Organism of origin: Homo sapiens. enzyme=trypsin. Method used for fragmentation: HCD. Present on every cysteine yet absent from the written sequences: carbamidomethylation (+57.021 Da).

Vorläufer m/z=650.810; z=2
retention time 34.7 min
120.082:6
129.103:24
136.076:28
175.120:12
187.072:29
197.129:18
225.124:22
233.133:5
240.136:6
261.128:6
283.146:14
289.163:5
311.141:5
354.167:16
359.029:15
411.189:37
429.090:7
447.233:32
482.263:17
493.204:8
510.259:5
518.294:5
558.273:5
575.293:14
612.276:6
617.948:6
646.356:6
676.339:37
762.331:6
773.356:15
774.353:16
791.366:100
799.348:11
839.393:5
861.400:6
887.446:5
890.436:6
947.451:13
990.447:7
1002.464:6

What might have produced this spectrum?
  (pyro)-QLEGVDTQGTNR - 0.99

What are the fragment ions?
175.120: y1
187.072: int(EG)
197.129: a2
225.124: b2
289.163: y2
354.167: b3
411.189: b4
447.233: y4
482.263: a5
510.259: b5
575.293: y5
676.339: y6
773.356: y7-H2O
791.366: y7
890.436: y8
947.451: y9

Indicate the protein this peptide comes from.
Histone-lysine N-methyltransferase SETD1A (SETD1A, O15047), residues 1520 to 1531.

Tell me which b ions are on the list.
b2, b3, b4 and b5.